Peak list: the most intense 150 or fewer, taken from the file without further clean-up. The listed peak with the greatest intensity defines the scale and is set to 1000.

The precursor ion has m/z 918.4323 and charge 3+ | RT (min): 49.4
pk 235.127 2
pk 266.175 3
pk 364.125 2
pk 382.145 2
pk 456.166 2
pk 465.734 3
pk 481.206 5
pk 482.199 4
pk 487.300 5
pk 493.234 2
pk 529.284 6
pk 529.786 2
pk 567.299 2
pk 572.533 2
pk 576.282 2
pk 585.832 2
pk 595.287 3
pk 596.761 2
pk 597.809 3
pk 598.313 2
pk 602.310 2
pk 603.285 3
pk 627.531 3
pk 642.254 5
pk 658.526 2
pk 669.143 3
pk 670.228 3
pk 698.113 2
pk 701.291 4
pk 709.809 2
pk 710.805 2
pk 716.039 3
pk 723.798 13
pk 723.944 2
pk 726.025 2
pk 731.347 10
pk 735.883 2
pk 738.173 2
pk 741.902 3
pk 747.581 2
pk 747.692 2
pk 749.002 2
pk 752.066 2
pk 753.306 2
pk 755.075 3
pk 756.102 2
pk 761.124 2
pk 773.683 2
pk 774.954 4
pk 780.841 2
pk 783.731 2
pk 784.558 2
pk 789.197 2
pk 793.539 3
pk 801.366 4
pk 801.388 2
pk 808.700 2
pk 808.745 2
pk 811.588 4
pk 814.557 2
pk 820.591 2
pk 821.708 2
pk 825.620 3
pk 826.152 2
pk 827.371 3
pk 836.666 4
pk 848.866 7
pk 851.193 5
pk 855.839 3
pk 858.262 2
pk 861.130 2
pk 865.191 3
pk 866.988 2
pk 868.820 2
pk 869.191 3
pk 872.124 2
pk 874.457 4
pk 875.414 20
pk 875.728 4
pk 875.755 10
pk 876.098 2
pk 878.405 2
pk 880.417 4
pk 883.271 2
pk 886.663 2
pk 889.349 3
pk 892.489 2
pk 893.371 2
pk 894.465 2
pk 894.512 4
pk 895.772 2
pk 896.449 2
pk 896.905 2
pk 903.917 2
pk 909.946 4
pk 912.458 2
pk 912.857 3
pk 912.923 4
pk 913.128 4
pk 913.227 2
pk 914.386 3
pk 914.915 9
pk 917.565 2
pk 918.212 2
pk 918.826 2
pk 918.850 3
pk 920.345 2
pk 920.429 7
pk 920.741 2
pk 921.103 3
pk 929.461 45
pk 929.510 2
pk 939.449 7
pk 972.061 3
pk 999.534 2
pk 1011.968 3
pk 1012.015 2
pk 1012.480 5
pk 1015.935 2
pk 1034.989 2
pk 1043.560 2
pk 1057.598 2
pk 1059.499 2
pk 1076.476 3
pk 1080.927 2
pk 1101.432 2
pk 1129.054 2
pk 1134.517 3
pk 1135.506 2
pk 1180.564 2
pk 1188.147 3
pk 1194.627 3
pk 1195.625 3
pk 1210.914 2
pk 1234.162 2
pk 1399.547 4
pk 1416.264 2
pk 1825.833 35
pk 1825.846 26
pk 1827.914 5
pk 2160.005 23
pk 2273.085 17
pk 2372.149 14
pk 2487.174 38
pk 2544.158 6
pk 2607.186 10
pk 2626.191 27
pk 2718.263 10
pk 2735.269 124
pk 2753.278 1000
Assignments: y4 = 487.300, y8 = 929.461, y9^2 = 529.284, y10 = 1194.627, y10^2 = 597.809, y12^2 = 735.883, y17 = 2160.005, y18 = 2273.085, y19 = 2372.149, y20 = 2487.174, y21^3 = 875.414, b4 = 481.206, b6 = 731.347, b7 = 878.405, b11^2 = 723.798, b13^2 = 848.866, b14^2 = 912.923, b16^2 = 1011.968, b17^2 = 1076.476, b21 = 2607.186, b3-H2O = 364.125, b5-H2O = 576.282, b14-H2O^2 = 903.917, prec = 2753.278, y9^2 13C = 529.786, y10^2 13C = 598.313, y21^3 13C = 875.755, y10 13C = 1195.625
First choice: EHDVLHFMC[Carbamidomethyl]NYLHKPTEDRPSK - 0.90
Molecular formula: C120H181N35O36S2 | Calculated monoisotopic mass: 2752.2850 Da | Mass error: -3.6 ppm | Backbone bonds with an ion: 16 of 21 | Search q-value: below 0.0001 | Order not fixed by the main ion series: M8-N10, P15-T16, R19-S21

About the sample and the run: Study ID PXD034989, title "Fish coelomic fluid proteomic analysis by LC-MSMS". Proteolysis was carried out with trypsin. The mass spectrometer was timsTOF Pro.